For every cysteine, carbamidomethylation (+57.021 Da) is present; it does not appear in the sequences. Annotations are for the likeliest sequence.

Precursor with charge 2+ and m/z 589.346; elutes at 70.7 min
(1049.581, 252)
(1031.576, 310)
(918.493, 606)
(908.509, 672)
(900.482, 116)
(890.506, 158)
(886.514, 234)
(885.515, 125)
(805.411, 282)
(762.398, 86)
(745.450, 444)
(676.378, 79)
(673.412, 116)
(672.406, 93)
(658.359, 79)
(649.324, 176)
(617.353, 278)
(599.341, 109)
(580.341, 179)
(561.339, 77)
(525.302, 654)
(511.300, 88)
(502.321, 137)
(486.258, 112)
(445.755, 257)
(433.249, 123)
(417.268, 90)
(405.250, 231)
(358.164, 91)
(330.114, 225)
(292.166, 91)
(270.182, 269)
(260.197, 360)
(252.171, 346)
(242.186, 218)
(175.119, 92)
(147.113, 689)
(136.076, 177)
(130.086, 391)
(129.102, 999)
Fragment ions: 147.11 -> y1, 260.20 -> y2, 502.32 -> y4, 617.35 -> y5, 745.45 -> y6, 908.51 -> y7, 511.30 -> y8 2+, 270.18 -> b2, 433.25 -> b3, 561.34 -> b4, 805.41 -> b6, 918.49 -> b7, 1031.58 -> b8, 130.09 -> y1-NH3, 599.34 -> y5-H2O, 890.51 -> y7-H2O, 445.76 -> y7-H2O 2+, 252.17 -> b2-H2O, 658.36 -> b5-H2O, 900.48 -> b7-H2O, 129.10 -> a1, 242.19 -> a2, 405.25 -> a3, 580.34 -> precursor-H2O 2+, 292.17 -> internal YK, 358.16 -> internal DEI, 486.26 -> internal KDEI, 136.08 -> imm Y
Sequence: [Formyl]-KLYKDEIIK
Chance of being right: 0.40
Alternatives: K[Formyl]LYKDEIIK 0.05
The site of the modification is ambiguous.

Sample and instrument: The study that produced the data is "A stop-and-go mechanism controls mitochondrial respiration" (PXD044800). The sample material stems from Saccharomyces cerevisiae. Sample conditions: material: mitochondria. Digestion was done with trypsin. The peptides were measured on Orbitrap Exploris 480.